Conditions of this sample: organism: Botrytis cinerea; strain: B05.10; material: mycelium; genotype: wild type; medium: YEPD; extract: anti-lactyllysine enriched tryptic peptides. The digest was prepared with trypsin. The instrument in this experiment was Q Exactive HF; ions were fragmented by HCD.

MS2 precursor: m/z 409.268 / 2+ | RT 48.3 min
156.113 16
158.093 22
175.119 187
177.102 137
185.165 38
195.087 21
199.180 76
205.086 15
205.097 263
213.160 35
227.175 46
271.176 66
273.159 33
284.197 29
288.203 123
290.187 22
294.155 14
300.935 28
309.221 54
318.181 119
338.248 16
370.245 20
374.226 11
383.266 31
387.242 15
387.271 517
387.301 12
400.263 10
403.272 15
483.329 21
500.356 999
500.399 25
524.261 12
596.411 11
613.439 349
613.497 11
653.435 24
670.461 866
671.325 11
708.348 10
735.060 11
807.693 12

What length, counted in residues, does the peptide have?
Residues: 7.

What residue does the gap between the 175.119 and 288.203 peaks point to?
The spacing comes out at 113.084. That corresponds to leucine or isoleucine (L/I), residue mass 113.084.

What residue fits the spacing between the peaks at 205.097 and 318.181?
Gap 113.084: leucine or isoleucine (L/I), residue mass 113.084.

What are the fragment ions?
175.119 y1, 288.203 y2, 387.271 y3, 500.356 y4, 613.439 y5, 670.461 y6, 205.097 b2, 318.181 b3, 158.093 y1-NH3, 271.176 y2-NH3, 370.245 y3-NH3, 483.329 y4-NH3, 596.411 y5-NH3, 653.435 y6-NH3, 177.102 a2, 290.187 a3, 400.263 parent-H2O 2+, 185.165 internal LV-CO, 199.180 internal IL-CO, 213.160 internal LV, 227.175 internal IL, 284.197 internal GIL, 383.266 internal GILV

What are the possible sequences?
FGILVIR
Conf.: confident, 99%

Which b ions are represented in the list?
b2 and b3.

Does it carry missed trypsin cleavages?
None.

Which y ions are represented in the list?
y1, y2, y3, y4, y5 and y6.

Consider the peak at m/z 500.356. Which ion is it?
The ion y4 accounts for m/z 500.356: the last 4 residues (LVIR), charge 1+.